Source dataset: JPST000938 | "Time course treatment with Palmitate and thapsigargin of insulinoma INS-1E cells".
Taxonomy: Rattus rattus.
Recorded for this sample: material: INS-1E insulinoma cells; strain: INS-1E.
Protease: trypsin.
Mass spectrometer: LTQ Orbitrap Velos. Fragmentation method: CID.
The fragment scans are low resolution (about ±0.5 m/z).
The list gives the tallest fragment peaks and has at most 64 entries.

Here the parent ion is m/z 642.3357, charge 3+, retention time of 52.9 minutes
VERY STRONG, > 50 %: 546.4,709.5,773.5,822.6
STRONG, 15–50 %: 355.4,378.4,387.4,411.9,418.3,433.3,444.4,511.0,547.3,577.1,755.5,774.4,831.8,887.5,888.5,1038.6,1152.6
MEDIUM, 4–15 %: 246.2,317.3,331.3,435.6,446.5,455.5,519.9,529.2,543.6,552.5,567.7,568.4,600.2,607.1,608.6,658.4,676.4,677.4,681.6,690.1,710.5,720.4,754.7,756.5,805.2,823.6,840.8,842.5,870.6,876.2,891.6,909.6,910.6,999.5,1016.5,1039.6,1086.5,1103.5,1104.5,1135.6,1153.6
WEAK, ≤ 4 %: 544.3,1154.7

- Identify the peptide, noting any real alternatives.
  (itraq8)-QIYLSENPEETAAR (secure)

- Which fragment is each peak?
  [(246.2, "y2"), (317.3, "y3"), (378.4, "y7-H2O 2+"), (387.4, "y7 2+"), (411.9, "b4 2+"), (418.3, "y4"), (433.3, "b1"), (444.4, "y8 2+"), (455.5, "b5 2+"), (519.9, "b6 2+"), (546.4, "b2"), (547.3, "y5"), (552.5, "y10 2+"), (577.1, "b7 2+"), (658.4, "y6-H2O"), (676.4, "y6"), (677.4, "y6 isotope"), (690.1, "b9 2+"), (709.5, "b3"), (710.5, "b3 isotope"), (754.7, "b10 2+"), (755.5, "y7-H2O"), (756.5, "y7-H2O isotope"), (773.5, "y7"), (774.4, "y7 isotope"), (805.2, "b11 2+"), (822.6, "b4"), (823.6, "b4 isotope"), (840.8, "b12 2+"), (876.2, "b13 2+"), (887.5, "y8"), (888.5, "y8 isotope"), (891.6, "b5-H2O"), (909.6, "b5"), (910.6, "b5 isotope"), (999.5, "y9-NH3"), (1016.5, "y9"), (1038.6, "b6"), (1039.6, "b6 isotope"), (1086.5, "y10-NH3"), (1103.5, "y10"), (1104.5, "y10 isotope"), (1135.6, "b7-NH3"), (1152.6, "b7"), (1153.6, "b7 isotope")]

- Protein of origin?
  Adaptor protein, phosphotyrosine interacting with PH domain and leucine zipper 1 (Appl1, A0ABK0M7T7, Rattus norvegicus), residues 376 to 389.

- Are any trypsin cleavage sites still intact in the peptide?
  None.

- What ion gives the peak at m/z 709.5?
  m/z 709.5: b3, the first 3 residues (QIY), charge 1+.

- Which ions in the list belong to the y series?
  y2, y3, y4, y5, y6, y7, y8, y9 and y10.